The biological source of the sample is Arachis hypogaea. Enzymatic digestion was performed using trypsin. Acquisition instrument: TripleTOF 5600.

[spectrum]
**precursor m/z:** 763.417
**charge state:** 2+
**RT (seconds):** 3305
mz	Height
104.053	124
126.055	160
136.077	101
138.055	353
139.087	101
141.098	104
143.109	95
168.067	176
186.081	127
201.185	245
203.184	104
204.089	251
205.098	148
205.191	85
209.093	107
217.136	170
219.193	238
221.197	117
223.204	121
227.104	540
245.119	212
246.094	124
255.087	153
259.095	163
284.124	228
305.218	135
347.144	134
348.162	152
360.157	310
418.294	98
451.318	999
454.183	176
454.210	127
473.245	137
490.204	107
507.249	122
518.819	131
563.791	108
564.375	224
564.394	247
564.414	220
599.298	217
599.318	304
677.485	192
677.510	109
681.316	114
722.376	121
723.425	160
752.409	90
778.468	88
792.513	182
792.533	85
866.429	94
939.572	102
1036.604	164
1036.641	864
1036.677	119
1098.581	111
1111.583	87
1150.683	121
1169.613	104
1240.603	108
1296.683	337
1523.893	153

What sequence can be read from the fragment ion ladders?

Given a precursor m/z of 763.417 and a charge of 2+, the neutral mass equals 1524.819 Da.

Stepping through the y ions from the C-terminus, beginning from water plus a proton (19.018):
y1 451.318: +432.300 = K(+304.21)
y2 564.394: +113.076 = L/I
y3 677.485: +113.091 = L/I
y4 792.513: +115.028 = D
y5 939.572: +147.059 = F
y6 1036.641: +97.069 = P
y7 1150.683: +114.042 = N
From the last y ion to the whole peptide (MH+): 375.14 = a gap (residues unknown)

These steps get as far as [375.14 Da]NPFDLLK[iTRAQ8plex], leaving the gaps open. Mass does not tell L from I, so L stands for either.

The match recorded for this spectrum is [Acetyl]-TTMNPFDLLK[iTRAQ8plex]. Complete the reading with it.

375.14: [Acetyl]-TTM, 375.146 by calculation
The whole peptide comes to 1524.816 Da, against 1524.819 measured.

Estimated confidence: 0.99
Labelled peaks:
- immonium M, 104.05
- b2-H2O, 227.10
- a3, 348.16
- PFD internal, 360.16
- y1, 451.32
- b4, 490.20
- y6^2, 518.82
- y2, 564.39
- y3, 677.49
- y4, 792.51
- y5, 939.57
- y6, 1036.64
- y7, 1150.68